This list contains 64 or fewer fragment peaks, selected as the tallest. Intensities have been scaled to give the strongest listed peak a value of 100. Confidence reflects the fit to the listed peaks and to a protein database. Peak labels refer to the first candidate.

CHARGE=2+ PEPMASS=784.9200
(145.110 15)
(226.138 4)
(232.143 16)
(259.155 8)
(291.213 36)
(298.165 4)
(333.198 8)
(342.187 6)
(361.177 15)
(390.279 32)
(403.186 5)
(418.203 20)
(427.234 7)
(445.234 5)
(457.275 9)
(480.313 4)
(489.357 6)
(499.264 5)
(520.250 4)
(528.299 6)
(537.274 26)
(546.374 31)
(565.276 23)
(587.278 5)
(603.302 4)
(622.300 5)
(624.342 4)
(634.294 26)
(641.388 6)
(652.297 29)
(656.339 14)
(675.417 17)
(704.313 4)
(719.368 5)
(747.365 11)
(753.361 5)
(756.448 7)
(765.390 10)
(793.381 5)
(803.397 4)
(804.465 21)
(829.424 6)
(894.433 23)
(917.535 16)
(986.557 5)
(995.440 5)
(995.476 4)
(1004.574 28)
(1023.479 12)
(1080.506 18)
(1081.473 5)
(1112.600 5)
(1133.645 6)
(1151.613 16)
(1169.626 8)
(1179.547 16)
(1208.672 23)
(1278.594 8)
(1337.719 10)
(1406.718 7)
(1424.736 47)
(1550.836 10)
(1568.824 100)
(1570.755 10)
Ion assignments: intact tag = 145.110, b1 = 232.143, y1 = 291.213, b2 = 361.177, y2 = 390.279, b3 = 418.203, y3 = 489.357, y4 = 546.374, b4 = 565.276, b5-H2O = 634.294, b5 = 652.297, y5 = 675.417, b6-H2O = 747.365, b6 = 765.390, y6 = 804.465, b7 = 894.433, y7 = 917.535, y8-H2O = 986.557, a8 = 995.476, y8 = 1004.574, b8 = 1023.479, b9 = 1080.506, y9-H2O = 1133.645, b10 = 1179.547, y10 = 1208.672, y11 = 1337.719
Leading candidate: (itraq4)-SEGFSLEEGVVK(itraq4)
Est. probability: 99%
Other possibilities: none
Molecular formula: C64[13C]6H113N15[15N]2O23; Precursor error: -5.3 ppm; Bonds covered: 11 of 11; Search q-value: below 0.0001; Neutral mass: 1567.825 Da; Order taken from the database: none

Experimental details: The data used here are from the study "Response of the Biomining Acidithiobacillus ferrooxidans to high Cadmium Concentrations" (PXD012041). The biological material was derived from Acidithiobacillus ferrooxidans ATCC 53993. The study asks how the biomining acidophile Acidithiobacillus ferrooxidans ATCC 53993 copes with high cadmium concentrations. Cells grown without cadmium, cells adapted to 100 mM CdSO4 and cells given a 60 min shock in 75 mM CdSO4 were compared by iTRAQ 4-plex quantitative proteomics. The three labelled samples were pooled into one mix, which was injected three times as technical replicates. Conditions of this sample: strain: ATCC 53993; material: cells; itraq mix: control (114), adapted to 100 mM CdSO4 (115), 60 min shock in 75 mM CdSO4 (116). enzyme=trypsin. The peptides were measured on TripleTOF 5600.